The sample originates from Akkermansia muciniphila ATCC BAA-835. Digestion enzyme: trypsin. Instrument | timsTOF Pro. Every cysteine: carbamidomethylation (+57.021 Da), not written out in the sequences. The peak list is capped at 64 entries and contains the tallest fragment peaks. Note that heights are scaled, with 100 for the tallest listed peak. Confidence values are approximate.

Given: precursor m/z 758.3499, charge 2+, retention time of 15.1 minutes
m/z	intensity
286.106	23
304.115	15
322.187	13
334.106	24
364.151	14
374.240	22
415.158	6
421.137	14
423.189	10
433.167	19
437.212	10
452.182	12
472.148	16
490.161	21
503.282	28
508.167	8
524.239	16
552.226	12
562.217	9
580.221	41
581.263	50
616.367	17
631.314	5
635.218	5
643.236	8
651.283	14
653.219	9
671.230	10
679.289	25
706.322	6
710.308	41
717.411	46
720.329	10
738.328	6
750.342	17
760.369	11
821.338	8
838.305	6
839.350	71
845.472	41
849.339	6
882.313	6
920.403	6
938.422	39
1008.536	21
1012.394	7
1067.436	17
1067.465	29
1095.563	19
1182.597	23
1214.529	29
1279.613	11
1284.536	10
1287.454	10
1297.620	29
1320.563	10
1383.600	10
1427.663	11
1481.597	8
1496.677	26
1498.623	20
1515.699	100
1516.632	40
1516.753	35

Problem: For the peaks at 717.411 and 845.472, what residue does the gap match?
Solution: Difference 128.061, in line with glutamine (Q) (residue mass 128.059).

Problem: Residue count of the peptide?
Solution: Its length is 14 residues.

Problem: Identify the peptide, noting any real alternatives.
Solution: SMDSSYQTLEGAVK (confidence 0.99)

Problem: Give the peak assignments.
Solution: 334.106 [b3], 374.240 [y4], 421.137 [b4], 490.161 [b5-H2O], 503.282 [y5], 508.167 [b5], 616.367 [y6], 643.236 [a6], 653.219 [b6-H2O], 671.230 [b6], 706.322 [y13-NH3(2+)], 717.411 [y7], 845.472 [y8], 1008.536 [y9], 1095.563 [y10], 1182.597 [y11], 1279.613 [y12-H2O], 1297.620 [y12], 1515.699 [parent]
Another precursor seems to contribute: DTSFEVEEGSDFR (2+), giving 304.115 [b3], 322.187 [y2], 437.212 [y3], 580.221 [b5], 581.263 [y5], 679.289 [b6], 710.308 [y6], 839.350 [y7], 938.422 [y8], 1067.465 [y9], 1214.529 [y10]